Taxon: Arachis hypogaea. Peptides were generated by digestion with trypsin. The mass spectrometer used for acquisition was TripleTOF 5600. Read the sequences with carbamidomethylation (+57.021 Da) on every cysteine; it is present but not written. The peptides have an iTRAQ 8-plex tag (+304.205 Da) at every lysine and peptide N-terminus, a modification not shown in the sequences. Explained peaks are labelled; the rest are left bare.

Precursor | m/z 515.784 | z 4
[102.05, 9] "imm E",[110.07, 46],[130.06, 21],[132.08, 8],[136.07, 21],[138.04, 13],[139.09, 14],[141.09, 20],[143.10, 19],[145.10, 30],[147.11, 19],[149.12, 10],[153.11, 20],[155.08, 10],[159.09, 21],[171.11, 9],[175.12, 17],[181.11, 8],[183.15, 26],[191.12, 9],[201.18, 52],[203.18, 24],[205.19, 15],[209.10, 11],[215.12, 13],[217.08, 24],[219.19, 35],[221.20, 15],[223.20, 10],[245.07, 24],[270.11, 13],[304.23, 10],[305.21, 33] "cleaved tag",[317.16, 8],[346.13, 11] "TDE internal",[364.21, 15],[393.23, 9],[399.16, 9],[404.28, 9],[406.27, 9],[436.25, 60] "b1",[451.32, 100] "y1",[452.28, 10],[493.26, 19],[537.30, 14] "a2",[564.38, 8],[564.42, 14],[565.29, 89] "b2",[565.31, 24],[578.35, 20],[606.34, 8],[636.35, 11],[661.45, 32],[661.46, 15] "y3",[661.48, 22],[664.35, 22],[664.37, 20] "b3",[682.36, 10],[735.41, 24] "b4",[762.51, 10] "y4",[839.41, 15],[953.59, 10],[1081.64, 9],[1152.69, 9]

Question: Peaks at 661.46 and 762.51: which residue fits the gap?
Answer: Between the peaks lies a gap of 101.05, matching threonine (T), for which the residue mass is 101.05.

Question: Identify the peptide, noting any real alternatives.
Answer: MEVATDEAFTPIK (confident)